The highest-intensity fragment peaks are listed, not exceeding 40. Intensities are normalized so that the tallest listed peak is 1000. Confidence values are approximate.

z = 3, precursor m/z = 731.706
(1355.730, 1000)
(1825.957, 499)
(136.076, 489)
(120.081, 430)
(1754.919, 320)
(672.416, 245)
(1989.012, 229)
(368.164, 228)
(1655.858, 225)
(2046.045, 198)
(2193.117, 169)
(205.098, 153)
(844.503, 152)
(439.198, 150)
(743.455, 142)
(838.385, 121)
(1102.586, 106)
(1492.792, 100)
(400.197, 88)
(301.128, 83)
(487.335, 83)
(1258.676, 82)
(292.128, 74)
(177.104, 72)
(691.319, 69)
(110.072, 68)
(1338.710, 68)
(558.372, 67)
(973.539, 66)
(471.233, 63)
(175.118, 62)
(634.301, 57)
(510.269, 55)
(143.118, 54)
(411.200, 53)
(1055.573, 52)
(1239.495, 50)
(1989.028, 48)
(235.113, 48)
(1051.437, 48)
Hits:
  FGYAVYHPGVEETANAALKR 99%
PTMs: none
Formula: C100H149N27O29
Theoretical neutral mass: 2192.1015 Da
Explained intensity: 92%
Bond coverage: 16 of 19
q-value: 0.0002
Neutral mass: 2192.096 Da
Order taken from the database: G9-V10, A17-K19
Peak assignments: 110.072 immonium H | 120.081 immonium F | 136.076 immonium Y | 175.118 y1 | 177.104 a2 | 205.098 b2 | 292.128 int. GYA | 301.128 int. YH | 368.164 b3 | 400.197 int. VYH | 411.200 a4 | 439.198 b4 | 471.233 int. AVYH | 487.335 y4 | 558.372 y5 | 672.416 y6 | 743.455 y7 | 838.385 b7 | 844.503 y8 | 973.539 y9 | 1102.586 y10 | 1258.676 y12 | 1338.710 y13-NH3 | 1355.730 y13 | 1492.792 y14 | 1655.858 y15 | 1754.919 y16 | 1825.957 y17 | 1989.012 y18 | 2046.045 y19 | 2193.117 prec

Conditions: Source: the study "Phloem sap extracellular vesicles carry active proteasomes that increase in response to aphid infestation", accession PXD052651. This sample is of Cucumis melo var. momordica origin. Sample details: material: phloem sap extracellular vesicles. Proteins were proteolysed with trypsin. Spectra were acquired on TripleTOF 5600.